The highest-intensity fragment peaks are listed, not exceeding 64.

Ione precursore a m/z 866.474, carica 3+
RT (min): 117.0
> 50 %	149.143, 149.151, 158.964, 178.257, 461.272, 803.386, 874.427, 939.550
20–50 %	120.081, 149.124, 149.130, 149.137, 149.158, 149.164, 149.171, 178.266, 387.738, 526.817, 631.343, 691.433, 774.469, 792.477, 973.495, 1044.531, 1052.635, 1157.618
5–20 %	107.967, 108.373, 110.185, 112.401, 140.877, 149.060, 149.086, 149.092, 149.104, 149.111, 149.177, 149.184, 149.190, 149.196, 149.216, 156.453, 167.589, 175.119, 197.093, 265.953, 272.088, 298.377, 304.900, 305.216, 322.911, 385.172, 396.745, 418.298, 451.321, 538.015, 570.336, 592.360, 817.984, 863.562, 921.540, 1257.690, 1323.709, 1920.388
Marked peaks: y1+ +R at 175.119, y5+ at 631.343, y7+ +GD at 803.386, y8+ +A at 874.427, y9+ +V at 973.495, y10+ +A at 1044.531, y11+ +L at 1157.618, b1+ +(tmtpro)-I at 418.298, b3+ +SS at 592.360, b4+ +V at 691.433, b5+ +T at 792.477, b6+ +F at 939.550, b7+ +L at 1052.635, b5-H2O+ at 774.469, b6-H2O+ at 921.540, b10-H2O+ at 1323.709, immonium F at 120.081, tag ion at 305.216
Likeliest peptide: (tmtpro)-ISSVTFLSDSVLAVAGDEEVVR (confidence 0.99)
Modifications: a TMTpro tag on the N-terminus
Elemental formula: C108[13C]7H190N26[15N]2O39
Calculated mass: 2596.3921 Da
Share of listed intensity explained: 38%
Cleavages seen: 13 of 21
Taxon: Mus musculus
Residues whose order the peaks leave open: S8-V11, G16-D17, E18-V21

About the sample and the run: Sampled organism(s): Mus musculus. Recorded for this sample: material: heart. The digest was prepared with trypsin. For these measurements the instrument was Orbitrap Fusion Lumos and fragmentation was done by HCD.